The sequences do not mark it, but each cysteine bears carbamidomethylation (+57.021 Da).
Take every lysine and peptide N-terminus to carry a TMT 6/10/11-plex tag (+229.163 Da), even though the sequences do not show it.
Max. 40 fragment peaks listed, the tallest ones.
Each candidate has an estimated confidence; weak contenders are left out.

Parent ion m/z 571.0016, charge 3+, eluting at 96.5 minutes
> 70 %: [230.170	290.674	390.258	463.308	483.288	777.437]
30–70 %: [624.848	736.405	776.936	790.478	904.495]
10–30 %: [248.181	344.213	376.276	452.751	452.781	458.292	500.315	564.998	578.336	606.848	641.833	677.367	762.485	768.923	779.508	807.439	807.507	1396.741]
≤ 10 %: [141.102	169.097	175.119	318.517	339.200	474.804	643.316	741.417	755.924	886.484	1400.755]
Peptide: NRPPLPAGTN[+0.9840]SK
Estimated confidence: secure
Modified residues: deamidation on N10 | Theoretical neutral mass: 1709.9830 Da | Backbone bonds with an ion: 8 of 11 | Source protein: Lamina-associated polypeptide 2, isoform alpha (TMPO, P42166) | Location: 49-60 | Organism: Homo sapiens
What each peak is: [(376.276, "y1"), (463.308, "y2"), (578.336, "y3"), (736.405, "y5"), (807.439, "y6"), (904.495, "y7"), (452.751, "y7++"), (344.213, "b1"), (500.315, "b2"), (807.507, "b5"), (452.781, "b6++"), (624.848, "b10++"), (886.484, "y7-H2O"), (483.288, "b2-NH3"), (290.674, "b3-NH3++"), (339.200, "b4-NH3++"), (790.478, "b5-NH3"), (779.508, "a5"), (564.998, "parent-H2O+++"), (141.102, "int(PA-CO)"), (169.097, "int(PA)"), (230.170, "tag ion")]

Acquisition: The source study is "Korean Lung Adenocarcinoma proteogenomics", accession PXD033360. Sampled organism(s): Homo sapiens. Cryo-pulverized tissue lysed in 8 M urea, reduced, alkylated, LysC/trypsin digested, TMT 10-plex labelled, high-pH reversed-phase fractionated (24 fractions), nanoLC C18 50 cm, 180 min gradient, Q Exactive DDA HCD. Experimental condition: material: lung tissue; clinical group: never-smoker lung adenocarcinoma without EGFR or ALK alteration; extract: tryptic peptides, high-pH reversed-phase fraction, global proteome; fraction: 20. Protease: trypsin. Data were collected with HCD fragmentation on Q Exactive.